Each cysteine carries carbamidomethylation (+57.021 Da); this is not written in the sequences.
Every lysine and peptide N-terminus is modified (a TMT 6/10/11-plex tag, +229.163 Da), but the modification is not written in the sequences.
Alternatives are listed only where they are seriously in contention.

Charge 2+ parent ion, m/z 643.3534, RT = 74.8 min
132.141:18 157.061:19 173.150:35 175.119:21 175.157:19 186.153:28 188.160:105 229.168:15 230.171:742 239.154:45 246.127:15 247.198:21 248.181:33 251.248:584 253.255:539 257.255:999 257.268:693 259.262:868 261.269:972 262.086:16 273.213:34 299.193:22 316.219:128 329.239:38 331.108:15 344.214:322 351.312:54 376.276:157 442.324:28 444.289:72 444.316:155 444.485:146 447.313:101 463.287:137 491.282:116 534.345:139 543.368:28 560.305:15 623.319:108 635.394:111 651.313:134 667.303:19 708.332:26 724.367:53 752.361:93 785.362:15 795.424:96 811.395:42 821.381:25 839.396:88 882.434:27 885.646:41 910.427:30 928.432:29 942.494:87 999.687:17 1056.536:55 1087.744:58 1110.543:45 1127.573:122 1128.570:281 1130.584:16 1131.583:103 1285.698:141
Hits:
1) NFCTSAK, 0.99
PTMs: only the fixed ones; Elemental formula: C50[13C]8H94N12[15N]2O16S; Precursor mass error: +1.6 ppm; Intensity explained: 31%; Order taken from the database: none
What each peak is: 230.171 -> whole tag | 344.214 -> b1+ | 376.276 -> y1+ | 1285.698 -> precursor+ | 534.345 -> y3+ | 463.287 -> a2+ | 651.313 -> b3+ | 316.219 -> a1+ | 491.282 -> b2+ | 635.394 -> y4+ | 623.319 -> a3+ | 447.313 -> y2+ | 795.424 -> y5+ | 752.361 -> b4+ | 839.396 -> b5+ | 942.494 -> y6+ | 724.367 -> a4+ | 811.395 -> a5+ | 910.427 -> b6+ | 882.434 -> a6+ | 821.381 -> b5-H2O+

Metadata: The sample analysed here came from Mytilus galloprovincialis. Recorded for this sample: material: oocytes; multiplexed conditions: seawater control, DMSO 1.5 M, ethylene glycol 1.5 M, each cryoprotectant with flash freezing or monitored slow freezing; fraction: 6. Enzymatic digestion was performed using trypsin. Spectrometer: LTQ Orbitrap Elite.